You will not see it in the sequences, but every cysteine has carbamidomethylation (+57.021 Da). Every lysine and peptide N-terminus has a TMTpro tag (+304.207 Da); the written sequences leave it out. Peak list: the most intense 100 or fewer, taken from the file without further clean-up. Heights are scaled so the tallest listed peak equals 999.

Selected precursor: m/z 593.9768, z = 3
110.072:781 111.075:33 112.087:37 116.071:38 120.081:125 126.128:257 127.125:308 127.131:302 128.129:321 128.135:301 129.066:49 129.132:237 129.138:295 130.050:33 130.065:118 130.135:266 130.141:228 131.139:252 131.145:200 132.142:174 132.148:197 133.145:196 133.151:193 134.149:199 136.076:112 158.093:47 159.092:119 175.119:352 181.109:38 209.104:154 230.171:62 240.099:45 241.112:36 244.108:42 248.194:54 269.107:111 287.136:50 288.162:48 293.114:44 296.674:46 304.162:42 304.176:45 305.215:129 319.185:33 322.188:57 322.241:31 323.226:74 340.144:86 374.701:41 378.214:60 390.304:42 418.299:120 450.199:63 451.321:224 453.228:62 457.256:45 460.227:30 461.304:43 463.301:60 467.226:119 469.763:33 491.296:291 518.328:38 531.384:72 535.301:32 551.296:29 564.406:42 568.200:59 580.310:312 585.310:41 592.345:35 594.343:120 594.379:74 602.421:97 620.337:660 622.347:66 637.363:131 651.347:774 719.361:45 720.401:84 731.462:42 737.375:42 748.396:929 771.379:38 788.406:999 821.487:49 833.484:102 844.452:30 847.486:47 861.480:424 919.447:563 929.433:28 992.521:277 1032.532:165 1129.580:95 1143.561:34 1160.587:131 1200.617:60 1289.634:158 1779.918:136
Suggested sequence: WEQIMHAIYER
Certainty: near certain, 99%
Mods: only the fixed ones
Formula: C75[13C]7H123N19[15N]2O21S
Theoretical neutral mass: 1778.9099 Da
Intensity explained: 84%
Cleavages seen: 10 of 10
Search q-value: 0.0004
Neutral mass: 1778.909 Da
Residues the ladder does not order: none
Interpreted peaks: 788.406 y6, 748.396 b3, 110.072 immonium H, 651.347 y5, 620.337 b2, 919.447 y7, 861.480 b4, 175.119 y1, 128.129 tag reporter, 580.310 y4, 127.125 tag reporter, 127.131 tag reporter, 128.135 tag reporter, 129.138 tag reporter, 491.296 b1, 992.521 b5, 130.135 tag reporter, 126.128 tag reporter, 131.139 tag reporter, 129.132 tag reporter, 130.141 tag reporter, 131.145 tag reporter, 134.149 tag reporter, 132.148 tag reporter, 133.145 tag reporter, 133.151 tag reporter, 132.142 tag reporter, 1032.532 y8, 1289.634 y10, 209.104 internal-HA, 1779.918 precursor, 1160.587 y9, 305.215 whole tag, 159.092 immonium W, 467.226 y3, 136.076 immonium Y, 269.107 internal-MH, 833.484 a4, 1129.580 b6, 340.144 internal-MHA, 720.401 a3, 450.199 y3-NH3, 453.228 internal-IMHA, 1200.617 b7, 463.301 a1, 322.188 internal-HAI, 287.136 y2-NH3, 158.093 y1-NH3, 293.114 internal-YE, 304.162 y2, 181.109 internal-HA-CO, 771.379 y6-NH3, 112.087 immonium R-NH3, 241.112 internal-MH-CO, 592.345 a2, 1143.561 y9-NH3, 111.075 immonium H isotope, 460.227 y7^2, 844.452 b4-NH3

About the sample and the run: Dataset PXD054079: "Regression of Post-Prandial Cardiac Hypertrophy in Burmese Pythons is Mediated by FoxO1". Sampled organism(s): Python bivittatus. Digest: trypsin. Instrument = Q Exactive HF-X. Charge deconvolution was applied to those fragments whose charge was readable.